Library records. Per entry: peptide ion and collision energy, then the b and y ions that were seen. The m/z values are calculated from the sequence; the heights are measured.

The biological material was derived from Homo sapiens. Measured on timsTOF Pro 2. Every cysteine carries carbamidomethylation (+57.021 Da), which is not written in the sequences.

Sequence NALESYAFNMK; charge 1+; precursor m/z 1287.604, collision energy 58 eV
- 392.196,3203 (y3)
- 428.214,2232 (b4)
- 515.246,4465 (b5)
- 539.265,4853 (y4)
- 610.302,7475 (y5)
- 678.309,4563 (b6)
- 749.346,2912 (b7)
- 773.365,9999 (y6)
- 860.397,6796 (y7)
- 896.415,2717 (b8)
- 989.440,5727 (y8)
- 1010.458,1165 (b9)
- 1102.524,5825 (y9)
- 1141.498,4077 (b10)

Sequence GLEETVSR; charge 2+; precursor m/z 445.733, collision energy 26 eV
- 262.151,1899 (y2)
- 300.155,932 (b3)
- 361.219,2275 (y3)
- 429.198,1398 (b4)
- 462.267,4587 (y4)
- 591.310,4228 (y5)
- 629.314,1075 (b6)
- 720.352,9999 (y6)

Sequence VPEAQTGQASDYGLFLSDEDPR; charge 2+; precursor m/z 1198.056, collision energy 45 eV
- 272.172,9999 (y2)
- 387.199,8651 (y3)
- 397.208,2922 (b4)
- 516.241,7192 (y4)
- 831.384,5395 (y7)
- 1091.537,2697 (y9)
- 1148.558,5507 (y10)
- 1311.622,4719 (y11)
- 1584.718,3708 (y14)

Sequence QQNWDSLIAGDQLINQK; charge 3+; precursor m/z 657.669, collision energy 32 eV
- 275.171,9999 (y2)
- 389.214,3901 (y3)
- 493.767,4553 (y9^2+)
- 502.298,5283 (y4)
- 550.309,6830 (y10^2+)
- 759.306,3576 (b6)
- 858.468,3332 (y7)
- 872.390,7558 (b7)
- 915.489,6991 (y8)
- 985.474,3576 (b8)
- 986.527,8046 (y9)
- 1056.511,7802 (b9)
- 1099.611,2519 (y10)

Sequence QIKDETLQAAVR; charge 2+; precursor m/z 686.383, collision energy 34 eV
- 242.150,5097 (b2)
- 370.245,2157 (b3)
- 416.262,1830 (y4)
- 485.272,2744 (b4)
- 544.320,4052 (y5)
- 657.404,654 (y6)
- 758.452,2614 (y7)
- 828.446,5034 (b7)
- 887.495,9999 (y8)
- 956.505,1634 (b8)
- 1002.521,4575 (y9)
- 1098.579,2876 (b10)
- 1130.616,4052 (y10)
- 1243.700,3398 (y11)

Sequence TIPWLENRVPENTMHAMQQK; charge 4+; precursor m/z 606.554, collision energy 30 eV
- 371.687,5302 (y6^2+)
- 534.270,6869 (y4)
- 544.752,9999 (y9^2+)
- 605.308,9564 (y5)
- 657.800,6259 (y11^2+)
- 742.366,870 (y6)
- 842.406,5390 (y14^2+)
- 873.407,3564 (y7)
- 963.470,6694 (y16^2+)
- 974.455,4348 (y8)
- 1056.509,2347 (y17^2+)
- 1088.498,4087 (y9)
- 1217.540,4348 (y10)
- 1314.593,3652 (y11)

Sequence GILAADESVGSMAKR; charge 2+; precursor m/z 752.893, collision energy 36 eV
- 284.197,6430 (b3)
- 303.214,2922 (y2)
- 355.234,3701 (b4)
- 426.271,1817 (b5)
- 505.292,1559 (y4)
- 541.298,3506 (b6)
- 592.324,2597 (y5)
- 649.345,9481 (y6)
- 670.341,4480 (b7)
- 748.413,4155 (y7)
- 757.373,1688 (b8)
- 835.445,6752 (y8)
- 856.441,2531 (b9)
- 964.488,3701 (y9)
- 1079.515,9999 (y10)
- 1131.535,2986 (b12)
- 1150.552,4934 (y11)
- 1221.589,8568 (y12)
- 1334.673,2337 (y13)

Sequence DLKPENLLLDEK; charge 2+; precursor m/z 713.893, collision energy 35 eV
- 229.118,1902 (b2)
- 276.155,1766 (y2)
- 357.213,1684 (b3)
- 391.182,5082 (y3)
- 504.266,2961 (y4)
- 617.350,1250 (y5)
- 697.352,1087 (b6)
- 730.435,1359 (y6)
- 810.436,707 (b7)
- 844.477,1658 (y7)
- 923.520,1658 (b8)
- 973.520,272 (y8)
- 1036.604,1711 (b9)
- 1070.573,9999 (y9)
- 1151.631,1385 (b10)
- 1198.668,1033 (y10)
- 1280.673,978 (b11)

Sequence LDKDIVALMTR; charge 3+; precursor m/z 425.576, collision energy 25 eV
- 357.213,4899 (b3)
- 407.207,2700 (y3)
- 472.240,8998 (b4)
- 520.291,9999 (y4)
- 581.318,7402 (y10^2+)
- 585.324,9398 (b5)
- 591.328,7797 (y5)
- 690.397,3899 (y6)
- 755.430,5497 (b7)
- 803.481,1400 (y7)

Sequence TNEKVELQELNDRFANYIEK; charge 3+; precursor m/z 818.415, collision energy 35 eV
- 276.155,3999 (y2)
- 345.140,3059 (b3)
- 520.780,6176 (y8^2+)
- 536.269,3881 (b9^2+)
- 552.303,3117 (y4)
- 572.304,3410 (b5)
- 578.293,4470 (y9^2+)
- 666.346,1235 (y5)
- 691.857,3999 (y11^2+)
- 701.346,5058 (b6)
- 785.397,588 (b13^2+)
- 814.430,1588 (b7)
- 820.407,9999 (y13^2+)
- 876.949,2942 (y14^2+)
- 884.451,2705 (y7)
- 941.471,647 (y15^2+)
- 942.489,1941 (b8)
- 951.471,3352 (b16^2+)
- 991.005,2235 (y16^2+)
- 1033.003,2529 (b17^2+)
- 1040.552,1705 (y8)
- 1055.052,4294 (y17^2+)
- 1089.545,2293 (b18^2+)
- 1119.574,3410 (y18^2+)
- 1154.066,5175 (b19^2+)
- 1155.579,1588 (y9)
- 1511.749,588 (y12)

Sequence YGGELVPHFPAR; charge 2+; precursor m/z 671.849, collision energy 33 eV
- 278.114,5366 (b3)
- 407.156,5956 (b4)
- 490.277,3969 (y4)
- 520.240,1691 (b5)
- 619.309,3823 (b6)
- 627.336,5439 (y5)
- 724.389,9999 (y6)
- 823.457,2059 (y7)
- 853.420,2719 (b8)
- 936.541,735 (y8)
- 1000.489,7499 (b9)
- 1065.584,2719 (y9)
- 1122.605,735 (y10)
- 1168.579,1838 (b11)
- 1179.627,4411 (y11)